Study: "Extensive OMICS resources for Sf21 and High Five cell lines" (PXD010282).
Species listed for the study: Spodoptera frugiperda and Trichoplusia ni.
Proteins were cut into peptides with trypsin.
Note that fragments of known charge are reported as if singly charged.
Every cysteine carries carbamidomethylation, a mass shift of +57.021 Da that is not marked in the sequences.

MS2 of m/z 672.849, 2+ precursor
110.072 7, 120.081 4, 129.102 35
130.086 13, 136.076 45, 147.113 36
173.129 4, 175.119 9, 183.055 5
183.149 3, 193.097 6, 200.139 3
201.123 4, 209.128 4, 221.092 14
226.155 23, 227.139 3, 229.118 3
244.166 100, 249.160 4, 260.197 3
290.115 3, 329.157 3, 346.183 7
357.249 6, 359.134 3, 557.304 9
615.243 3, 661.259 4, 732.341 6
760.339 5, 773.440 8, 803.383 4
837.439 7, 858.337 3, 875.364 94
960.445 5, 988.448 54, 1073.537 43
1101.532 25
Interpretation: GRDW[Dioxidation]NVDLIPK 85%
Mods: dioxidation on W4 | Calculated monoisotopic mass: 1343.6834 Da | Backbone bonds with an ion: 6 of 10 | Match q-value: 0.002 | Observed mass: 1343.683 Da | Order not fixed by the main ion series: G1-D3, W4-V6
Marked peaks:
147.11	y1
244.17	y2
357.25	y3
329.16	b3
760.34	b6
875.36	b7
988.45	b8
1101.53	b9
129.10	y1-H2O
130.09	y1-NH3
226.16	y2-H2O
227.14	y2-NH3
858.34	b7-NH3
732.34	a6
1073.54	a9
201.12	DL-CO internal
229.12	DL internal